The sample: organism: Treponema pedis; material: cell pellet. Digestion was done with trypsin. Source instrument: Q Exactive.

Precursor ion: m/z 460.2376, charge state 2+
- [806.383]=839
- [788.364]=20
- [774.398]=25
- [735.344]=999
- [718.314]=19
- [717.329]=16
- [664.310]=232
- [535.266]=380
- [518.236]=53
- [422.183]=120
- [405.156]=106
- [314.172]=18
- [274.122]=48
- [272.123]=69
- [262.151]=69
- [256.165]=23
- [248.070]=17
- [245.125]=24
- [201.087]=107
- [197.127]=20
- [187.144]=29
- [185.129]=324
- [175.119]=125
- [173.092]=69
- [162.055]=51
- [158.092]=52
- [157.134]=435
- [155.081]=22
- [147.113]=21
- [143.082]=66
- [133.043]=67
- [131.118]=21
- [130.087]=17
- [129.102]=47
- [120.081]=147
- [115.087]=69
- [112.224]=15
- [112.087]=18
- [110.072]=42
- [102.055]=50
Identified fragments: 735.344: y6, 806.383: y7, 157.134: a2, 535.266: y4, 185.129: b2, 664.310: y5, 175.119: y1, 422.183: y3, 201.087: int AE, 405.156: y3-NH3, 272.123: int AAE, 173.092: int AE-CO, 262.151: y2, 115.087: int AA-CO, 133.043: immonium C(cam), 143.082: int AA, 518.236: y4-NH3, 158.092: y1-NH3, 102.055: immonium E, 274.122: int LC[+57.0215], 245.125: y2-NH3, 256.165: b3, 718.314: y6-NH3, 314.172: int AEL, 112.087: immonium R-NH3, 248.070: int C[+57.0215]S, 717.329: y6-H2O
Interpretation: IAAELC[+57.0215]SR (confidence 99%)
Precursor mass error: +1.5 ppm | Explained intensity: 90% | Backbone bonds with an ion: 7 of 7 | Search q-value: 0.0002 | Source protein: Arginine--tRNA ligase (argS, S6A824) | Residues: 63-70 | Measured neutral mass: 918.461 Da | Residues the ladder does not order: none